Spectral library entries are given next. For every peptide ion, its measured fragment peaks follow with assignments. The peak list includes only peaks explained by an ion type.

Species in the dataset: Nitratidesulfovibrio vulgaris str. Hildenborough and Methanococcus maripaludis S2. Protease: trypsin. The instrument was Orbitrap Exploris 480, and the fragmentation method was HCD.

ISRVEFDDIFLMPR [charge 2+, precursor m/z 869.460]
104.053 ... 27 = immonium M
120.081 ... 76 = immonium F
175.120 ... 52 = y1
201.124 ... 27 = b2
255.146 ... 43 = y2-NH3
272.172 ... 42 = y2
585.337 ... 23 = b5
776.452 ... 97 = y6
847.437 ... 66 = b7
860.450 ... 56 = precursor-H2O^2+
891.478 ... 70 = y7
962.465 ... 100 = b8
1006.518 ... 22 = y8
1075.547 ... 24 = b9
1153.579 ... 32 = y9
1222.614 ... 24 = b10
1282.624 ... 23 = y10
1381.693 ... 29 = y11
1466.750 ... 26 = b12
P(correct): 0.99